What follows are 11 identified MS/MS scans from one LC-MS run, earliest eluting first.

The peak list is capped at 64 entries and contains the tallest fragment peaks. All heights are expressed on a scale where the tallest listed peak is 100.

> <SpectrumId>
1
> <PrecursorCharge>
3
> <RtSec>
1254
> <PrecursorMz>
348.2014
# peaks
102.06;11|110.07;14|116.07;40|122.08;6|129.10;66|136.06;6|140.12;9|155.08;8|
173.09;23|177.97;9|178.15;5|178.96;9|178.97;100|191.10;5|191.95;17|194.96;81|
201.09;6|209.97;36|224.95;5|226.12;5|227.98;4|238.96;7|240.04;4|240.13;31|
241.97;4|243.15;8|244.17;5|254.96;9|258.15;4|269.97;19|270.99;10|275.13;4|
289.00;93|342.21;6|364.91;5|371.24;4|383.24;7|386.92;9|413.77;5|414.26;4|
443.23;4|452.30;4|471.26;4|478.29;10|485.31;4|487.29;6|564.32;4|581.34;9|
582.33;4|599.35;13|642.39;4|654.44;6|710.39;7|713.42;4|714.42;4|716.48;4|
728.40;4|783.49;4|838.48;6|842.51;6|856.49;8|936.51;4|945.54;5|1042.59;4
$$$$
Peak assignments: 116.07: y(1) +P, 244.17: y(2) +K, 487.29: y(5) +ATA, 258.15: b(2) +KE, 728.40: b(7), 240.13: b(2)-H2O, 710.39: b(7)-H2O, 1042.59: precursor, 102.06: E immonium
Leading candidate: KEIANATAKP (fairly confident)
Molecular formula: C45H79N13O15

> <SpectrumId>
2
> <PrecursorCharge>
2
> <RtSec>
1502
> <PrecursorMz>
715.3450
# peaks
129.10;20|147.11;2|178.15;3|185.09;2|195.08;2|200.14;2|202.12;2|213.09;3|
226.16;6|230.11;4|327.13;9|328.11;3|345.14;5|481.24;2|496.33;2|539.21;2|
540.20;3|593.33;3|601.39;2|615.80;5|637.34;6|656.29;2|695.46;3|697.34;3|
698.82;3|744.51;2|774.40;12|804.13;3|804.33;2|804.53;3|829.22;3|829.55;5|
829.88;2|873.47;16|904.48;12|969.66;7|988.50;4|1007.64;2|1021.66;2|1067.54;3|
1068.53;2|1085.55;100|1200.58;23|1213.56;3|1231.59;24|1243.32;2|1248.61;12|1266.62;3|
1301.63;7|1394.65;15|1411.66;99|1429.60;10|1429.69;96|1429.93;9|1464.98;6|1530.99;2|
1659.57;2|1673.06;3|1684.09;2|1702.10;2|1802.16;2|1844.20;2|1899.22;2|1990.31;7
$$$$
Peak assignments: 481.24: y(4), 637.34: y(5) +R, 774.40: y(6) +H, 873.47: y(7) +V, 988.50: y(8) +D, 1085.55: y(9) +P, 1200.58: y(10) +D, 1301.63: y(11) +T, 230.11: b(2) +QT, 345.14: b(3) +D, 656.29: b(6) +PDV, 1248.61: b(11), 1067.54: y(9)-H2O, 1068.53: y(9)-NH3, 213.09: b(2)-NH3, 327.13: b(3)-H2O, 328.11: b(3)-NH3, 539.21: b(5)-H2O, 540.20: b(5)-NH3, 1231.59: b(11)-NH3, 615.80: b(11)-H2O++, 202.12: a(2), 1429.69: precursor
Leading candidate: QTDPDVHRNGKY (confident)
Molecular formula: C60H92N20O21

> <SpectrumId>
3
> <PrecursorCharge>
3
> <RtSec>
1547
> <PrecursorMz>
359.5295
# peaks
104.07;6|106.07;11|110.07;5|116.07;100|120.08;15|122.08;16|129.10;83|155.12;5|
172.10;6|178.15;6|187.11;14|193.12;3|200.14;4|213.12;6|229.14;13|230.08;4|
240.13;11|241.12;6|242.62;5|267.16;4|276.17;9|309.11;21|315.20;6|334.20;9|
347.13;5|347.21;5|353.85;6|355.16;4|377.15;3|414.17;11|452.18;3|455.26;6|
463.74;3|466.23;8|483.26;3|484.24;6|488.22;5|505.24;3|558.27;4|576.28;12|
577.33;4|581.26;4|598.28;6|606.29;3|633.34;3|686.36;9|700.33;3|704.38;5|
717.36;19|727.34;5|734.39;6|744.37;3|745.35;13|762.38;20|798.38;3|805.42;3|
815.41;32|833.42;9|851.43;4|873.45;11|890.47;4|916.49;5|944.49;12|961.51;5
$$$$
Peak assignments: 116.07: y(1) +P, 187.11: y(2) +A, 315.20: y(3) +K, 762.38: b(6), 890.47: b(7) +K, 961.51: b(8) +A, 466.23: y(8)-NH3++, 240.13: b(2)-H2O, 241.12: b(2)-NH3, 483.26: b(4)-H2O, 484.24: b(4)-NH3, 242.62: b(4)-NH3++, 598.28: b(5)-NH3, 744.37: b(6)-H2O, 745.35: b(6)-NH3, 873.45: b(7)-NH3, 944.49: b(8)-NH3, 734.39: a(6), 353.85: precursor-NH3+++, 347.21: int FKA, 377.15: int DNF, 505.24: int KDNF, 120.08: F immonium
Leading candidate: KEKDNFKAP (fairly confident)
Molecular formula: C48H77N13O15

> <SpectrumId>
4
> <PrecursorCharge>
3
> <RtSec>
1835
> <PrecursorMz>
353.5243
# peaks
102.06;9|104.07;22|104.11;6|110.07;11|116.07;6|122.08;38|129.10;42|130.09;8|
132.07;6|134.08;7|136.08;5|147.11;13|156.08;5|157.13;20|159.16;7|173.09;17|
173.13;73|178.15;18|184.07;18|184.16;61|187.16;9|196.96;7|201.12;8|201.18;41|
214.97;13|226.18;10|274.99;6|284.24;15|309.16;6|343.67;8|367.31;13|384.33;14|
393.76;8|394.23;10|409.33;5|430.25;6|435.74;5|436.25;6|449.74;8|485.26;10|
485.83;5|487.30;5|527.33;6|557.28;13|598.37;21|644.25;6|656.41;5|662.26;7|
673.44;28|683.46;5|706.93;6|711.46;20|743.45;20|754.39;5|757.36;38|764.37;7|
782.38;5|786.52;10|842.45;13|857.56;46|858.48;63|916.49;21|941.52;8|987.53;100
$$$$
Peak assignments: 743.45: y(6), 858.48: y(7) +D, 987.53: y(8) +E, 757.36: b(6), 485.26: b(8)++ +LV, 173.09: a(2), 557.28: int DRER, 102.06: E immonium
Leading candidate: AEDRERLVA (fairly confident)
Molecular formula: C43H75N15O16

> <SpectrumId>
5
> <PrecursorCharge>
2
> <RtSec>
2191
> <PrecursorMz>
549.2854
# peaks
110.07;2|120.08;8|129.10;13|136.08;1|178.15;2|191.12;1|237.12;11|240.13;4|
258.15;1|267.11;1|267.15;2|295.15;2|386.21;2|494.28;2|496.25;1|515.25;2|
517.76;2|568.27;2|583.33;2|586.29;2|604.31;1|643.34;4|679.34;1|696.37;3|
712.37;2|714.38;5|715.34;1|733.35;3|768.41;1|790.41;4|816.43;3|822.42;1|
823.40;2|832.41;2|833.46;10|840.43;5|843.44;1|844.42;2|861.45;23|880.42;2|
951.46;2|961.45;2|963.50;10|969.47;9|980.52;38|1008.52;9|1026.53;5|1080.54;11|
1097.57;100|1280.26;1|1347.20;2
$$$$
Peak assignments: 237.12: y(2) +FA, 583.33: y(5) +KAF, 712.37: y(6) +E, 840.43: y(7) +Q, 969.47: y(8) +E, 258.15: b(2) +KE, 386.21: b(3) +Q, 515.25: b(4) +E, 643.34: b(5) +K, 714.38: b(6) +A, 861.45: b(7) +F, 1008.52: b(8) +F, 822.42: y(7)-H2O, 823.40: y(7)-NH3, 951.46: y(8)-H2O, 240.13: b(2)-H2O, 696.37: b(6)-H2O, 843.44: b(7)-H2O, 844.42: b(7)-NH3, 496.25: b(8)-NH3++, 833.46: a(7), 980.52: a(8), 1097.57: precursor, 494.28: int KAFF, 120.08: F immonium
Leading candidate: KEQEKAFFA (confident)
Molecular formula: C51H76N12O15

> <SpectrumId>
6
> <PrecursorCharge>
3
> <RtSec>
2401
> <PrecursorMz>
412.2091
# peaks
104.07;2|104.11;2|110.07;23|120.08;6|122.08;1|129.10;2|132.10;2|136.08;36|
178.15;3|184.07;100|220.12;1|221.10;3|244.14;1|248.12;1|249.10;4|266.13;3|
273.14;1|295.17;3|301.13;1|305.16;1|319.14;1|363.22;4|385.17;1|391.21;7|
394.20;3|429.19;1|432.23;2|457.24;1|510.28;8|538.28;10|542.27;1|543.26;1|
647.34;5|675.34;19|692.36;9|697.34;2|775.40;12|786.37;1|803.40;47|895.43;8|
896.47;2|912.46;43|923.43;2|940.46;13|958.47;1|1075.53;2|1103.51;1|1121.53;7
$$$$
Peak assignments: 132.10: y(1) +L, 295.17: y(2) +Y, 432.23: y(3) +H, 697.34: y(5) +HQ, 244.14: b(2) +RS, 391.21: b(3) +F, 538.28: b(4) +F, 675.34: b(5) +H, 803.40: b(6) +Q, 940.46: b(7) +H, 542.27: y(4)-H2O, 543.26: y(4)-NH3, 786.37: b(6)-NH3, 923.43: b(7)-NH3, 363.22: a(3), 510.28: a(4), 647.34: a(5), 775.40: a(6), 912.46: a(7), 266.13: int HQ, 273.14: int HY-CO, 301.13: int HY, 429.19: int QHY, 110.07: H immonium, 120.08: F immonium, 136.08: Y immonium
Leading candidate: RSFFHQHYL (confident)
Molecular formula: C59H79N17O13

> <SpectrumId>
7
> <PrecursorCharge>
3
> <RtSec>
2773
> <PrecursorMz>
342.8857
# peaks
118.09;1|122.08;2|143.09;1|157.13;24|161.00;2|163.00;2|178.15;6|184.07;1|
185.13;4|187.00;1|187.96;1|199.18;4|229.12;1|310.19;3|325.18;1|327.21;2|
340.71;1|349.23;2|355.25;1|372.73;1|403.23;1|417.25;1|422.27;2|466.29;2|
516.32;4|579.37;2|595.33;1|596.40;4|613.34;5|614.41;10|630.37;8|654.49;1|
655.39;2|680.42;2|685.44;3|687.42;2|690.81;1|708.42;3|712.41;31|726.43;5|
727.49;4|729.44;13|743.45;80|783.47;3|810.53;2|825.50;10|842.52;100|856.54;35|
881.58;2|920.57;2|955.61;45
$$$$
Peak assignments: 118.09: y(1) +V, 403.23: y(3) +RE, 516.32: y(4) +L, 729.44: y(6) +GR, 842.52: y(7) +L, 955.61: y(8) +L, 185.13: b(2) +AL, 229.12: y(2)-H2O, 655.39: y(5)-NH3, 712.41: y(6)-NH3, 825.50: y(7)-NH3, 157.13: a(2), 327.21: int LGR
Leading candidate: ALLGRLREV (confident)
Molecular formula: C45H83N15O12

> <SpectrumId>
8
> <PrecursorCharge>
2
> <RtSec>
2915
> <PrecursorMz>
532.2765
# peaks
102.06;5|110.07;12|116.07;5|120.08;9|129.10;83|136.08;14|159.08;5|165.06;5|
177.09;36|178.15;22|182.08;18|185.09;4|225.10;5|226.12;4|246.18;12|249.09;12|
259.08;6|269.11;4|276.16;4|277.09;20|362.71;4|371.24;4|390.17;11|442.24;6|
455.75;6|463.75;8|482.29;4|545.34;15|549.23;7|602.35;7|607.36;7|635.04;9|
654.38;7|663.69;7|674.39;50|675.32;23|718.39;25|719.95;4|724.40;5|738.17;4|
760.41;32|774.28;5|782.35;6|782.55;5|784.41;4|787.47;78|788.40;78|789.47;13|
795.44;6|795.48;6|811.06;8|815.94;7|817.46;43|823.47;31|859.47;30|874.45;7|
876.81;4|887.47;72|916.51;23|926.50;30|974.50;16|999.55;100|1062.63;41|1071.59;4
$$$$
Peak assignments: 177.09: y(2) +SA, 276.16: y(3) +V, 545.34: y(5) +RI, 674.39: y(6) +E, 787.47: y(7) +L, 916.51: y(8) +E, 277.09: b(2) +M(ox)E, 390.17: b(3) +L, 675.32: b(5) +ER, 788.40: b(6) +I, 887.47: b(7) +V, 974.50: b(8) +S, 159.08: y(2)-H2O, 259.08: b(2)-H2O, 724.40: b(6)-CH4SO, 823.47: b(7)-CH4SO, 249.09: a(2), 859.47: a(7), 102.06: E immonium
Leading candidate: M(ox)ELERIVSA (confident)
Molecular formula: C44H78N12O16S

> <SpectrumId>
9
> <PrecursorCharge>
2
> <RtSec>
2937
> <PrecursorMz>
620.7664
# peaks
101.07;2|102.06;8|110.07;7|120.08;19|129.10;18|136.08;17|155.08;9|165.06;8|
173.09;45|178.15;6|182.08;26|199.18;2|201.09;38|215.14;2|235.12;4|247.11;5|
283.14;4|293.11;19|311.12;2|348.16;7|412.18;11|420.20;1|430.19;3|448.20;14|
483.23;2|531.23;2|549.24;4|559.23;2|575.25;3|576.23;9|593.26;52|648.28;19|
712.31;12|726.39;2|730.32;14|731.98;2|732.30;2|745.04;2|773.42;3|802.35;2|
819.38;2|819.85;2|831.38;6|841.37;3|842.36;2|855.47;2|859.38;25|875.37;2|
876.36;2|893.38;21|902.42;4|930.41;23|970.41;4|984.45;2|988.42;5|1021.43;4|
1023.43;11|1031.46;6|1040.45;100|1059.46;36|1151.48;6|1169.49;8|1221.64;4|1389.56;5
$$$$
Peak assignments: 182.08: y(1) +Y, 311.12: y(2) +E, 593.26: y(5) +PGQ, 730.32: y(6) +H, 893.38: y(7) +Y, 1040.45: y(8) +F, 1169.49: y(9) +E, 201.09: b(2) +AE, 348.16: b(3) +F, 648.28: b(5) +YH, 802.35: b(7) +PG, 930.41: b(8) +Q, 1059.46: b(9) +E, 293.11: y(2)-H2O, 575.25: y(5)-H2O, 576.23: y(5)-NH3, 712.31: y(6)-H2O, 875.37: y(7)-H2O, 876.36: y(7)-NH3, 1023.43: y(8)-NH3, 1151.48: y(9)-H2O, 173.09: a(2), 902.42: a(8), 1031.46: a(9), 155.08: int PG, 235.12: int HP, 283.14: int PGQ, 412.18: int PGQE, 420.20: int HPGQ, 448.20: int FYH, 101.07: Q immonium, 102.06: E immonium, 110.07: H immonium, 120.08: F immonium, 136.08: Y immonium
Leading candidate: AEFYHPGQEY (confident)
Molecular formula: C58H73N13O18

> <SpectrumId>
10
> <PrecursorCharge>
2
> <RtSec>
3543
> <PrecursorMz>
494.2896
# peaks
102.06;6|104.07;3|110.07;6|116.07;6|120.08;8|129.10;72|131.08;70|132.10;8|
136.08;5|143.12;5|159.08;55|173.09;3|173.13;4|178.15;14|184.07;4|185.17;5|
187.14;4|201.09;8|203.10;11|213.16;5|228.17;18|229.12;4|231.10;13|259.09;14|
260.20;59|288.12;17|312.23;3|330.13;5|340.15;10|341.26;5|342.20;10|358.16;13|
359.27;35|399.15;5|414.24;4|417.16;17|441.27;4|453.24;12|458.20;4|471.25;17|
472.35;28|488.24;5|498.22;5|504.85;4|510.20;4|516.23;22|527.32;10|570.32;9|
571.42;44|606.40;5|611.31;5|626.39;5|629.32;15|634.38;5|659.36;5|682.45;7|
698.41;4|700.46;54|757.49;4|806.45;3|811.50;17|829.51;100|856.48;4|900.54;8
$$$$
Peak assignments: 132.10: y(1) +L, 260.20: y(2) +K, 359.27: y(3) +V, 472.35: y(4) +I, 571.42: y(5) +V, 700.46: y(6) +E, 829.51: y(7) +E, 900.54: y(8) +A, 159.08: b(2) +SA, 288.12: b(3) +E, 417.16: b(4) +E, 516.23: b(5) +V, 629.32: b(6) +I, 856.48: b(8) +VK, 341.26: y(3)-H2O, 682.45: y(6)-H2O, 811.50: y(7)-H2O, 399.15: b(4)-H2O, 498.22: b(5)-H2O, 611.31: b(6)-H2O, 131.08: a(2), 488.24: a(5), 173.09: int AE-CO, 185.17: int VI-CO, 201.09: int AE, 213.16: int VI, 228.17: int VK, 229.12: int EV, 231.10: int EE-CO, 259.09: int EE, 312.23: int VIV, 330.13: int AEE, 340.15: int EEV-H2O, 342.20: int EVI, 358.16: int EEV, 441.27: int EVIV, 471.25: int EEVI, 102.06: E immonium
Leading candidate: SAEEVIVKL (confident)
Molecular formula: C44H78N10O15

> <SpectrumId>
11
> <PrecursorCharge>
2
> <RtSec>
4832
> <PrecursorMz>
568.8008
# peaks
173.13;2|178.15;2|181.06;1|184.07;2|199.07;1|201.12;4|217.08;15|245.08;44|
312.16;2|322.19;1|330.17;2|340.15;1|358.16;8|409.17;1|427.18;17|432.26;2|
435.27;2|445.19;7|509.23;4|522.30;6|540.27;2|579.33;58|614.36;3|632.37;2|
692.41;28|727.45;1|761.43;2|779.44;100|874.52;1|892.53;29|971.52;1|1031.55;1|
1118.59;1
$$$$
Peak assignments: 322.19: y(2) +RF, 435.27: y(3) +L, 522.30: y(4) +S, 579.33: y(5) +G, 692.41: y(6) +I, 779.44: y(7) +S, 892.53: y(8) +I, 245.08: b(2) +DE, 358.16: b(3) +I, 445.19: b(4) +S, 971.52: b(9), 761.43: y(7)-H2O, 874.52: y(8)-H2O, 340.15: b(3)-H2O, 427.18: b(4)-H2O, 540.27: b(5)-H2O, 217.08: a(2), 330.17: a(3), 173.13: int IS-CO, 201.12: int IS
Leading candidate: DEISIGSLRF (confident)
Molecular formula: C50H81N13O17

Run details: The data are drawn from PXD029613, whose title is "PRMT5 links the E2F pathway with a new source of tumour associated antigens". Taxonomy: Homo sapiens. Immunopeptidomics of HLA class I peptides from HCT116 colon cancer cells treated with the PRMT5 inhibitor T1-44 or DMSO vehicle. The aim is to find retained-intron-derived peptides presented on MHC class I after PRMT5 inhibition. Sample details: strain: HCT116; material: colon cancer cells. Digestion enzyme: none used. The data come from Orbitrap Fusion Lumos.